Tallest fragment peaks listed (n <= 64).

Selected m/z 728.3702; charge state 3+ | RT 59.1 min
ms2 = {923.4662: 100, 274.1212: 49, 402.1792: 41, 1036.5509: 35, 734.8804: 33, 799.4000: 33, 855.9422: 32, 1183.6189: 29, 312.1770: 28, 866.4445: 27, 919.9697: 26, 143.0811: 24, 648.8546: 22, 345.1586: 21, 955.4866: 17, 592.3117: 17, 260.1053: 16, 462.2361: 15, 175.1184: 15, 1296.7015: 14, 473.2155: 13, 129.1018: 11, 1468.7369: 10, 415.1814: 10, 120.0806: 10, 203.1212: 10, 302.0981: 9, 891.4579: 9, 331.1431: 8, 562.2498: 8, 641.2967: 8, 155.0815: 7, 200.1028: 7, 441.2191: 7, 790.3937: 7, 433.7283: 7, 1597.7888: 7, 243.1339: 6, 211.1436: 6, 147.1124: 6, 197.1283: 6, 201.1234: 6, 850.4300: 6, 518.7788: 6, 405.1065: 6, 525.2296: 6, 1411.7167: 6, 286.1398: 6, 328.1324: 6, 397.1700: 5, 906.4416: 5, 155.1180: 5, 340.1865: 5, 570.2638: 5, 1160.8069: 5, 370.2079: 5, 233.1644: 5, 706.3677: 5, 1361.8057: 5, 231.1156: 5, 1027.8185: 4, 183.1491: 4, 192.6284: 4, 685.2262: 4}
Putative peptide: (carb)-VMAGALEGDLFIGPKAEEHR [low, 50%] or (carb)-VMAGALEGDIFIGPKAEEHR [low, 50%]
Leucine and isoleucine cannot be told apart here.
Observed mass: 2182.089 Da
Peak identities, taking the likeliest candidate: Imm-F (120.0806) | b1 (143.0811) | int. GP (155.0815) | y1 (175.1184) | int. AGA (200.1028) | int. LE (243.1339) | int. MAG (260.1053) | b2 (274.1212) | int. GDL (286.1398) | int. EGD (302.0981) | y2 (312.1770) | int. MAGA (331.1431) | b3 (345.1586) | b4 (402.1792) | int. LEGD (415.1814) | y7^2 (433.7283) | y3 (441.2191) | y8^2 (462.2361) | b5 (473.2155) | y9^2 (518.7788) | y4 (570.2638) | y10^2 (592.3117) | y5 (641.2967) | y11^2 (648.8546) | y12^2 (706.3677) | y13^2 (734.8804) | y14-H2O^2 (790.3937) | y14^2 (799.4000) | y15^2 (855.9422) | y7 (866.4445) | y16^2 (891.4579) | y8-NH3 (906.4416) | y17^2 (919.9697) | y8 (923.4662) | y18^2 (955.4866) | y9 (1036.5509) | y10 (1183.6189) | y11 (1296.7015) | y12 (1411.7167) | y13 (1468.7369) | y14 (1597.7888)

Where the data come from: The material is from Homo sapiens. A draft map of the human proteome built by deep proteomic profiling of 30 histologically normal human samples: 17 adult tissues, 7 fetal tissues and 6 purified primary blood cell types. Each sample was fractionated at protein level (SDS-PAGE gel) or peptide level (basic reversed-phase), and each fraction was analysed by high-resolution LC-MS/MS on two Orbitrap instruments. Conditions of this sample: clinical group: histologically normal; time: fetal; material: testis; extract: basic reversed-phase peptide fractionation; method: basic reversed-phase fractionation, LTQ Orbitrap Elite; fraction: 29. Proteolysis was carried out with trypsin. The fragmentation method was HCD.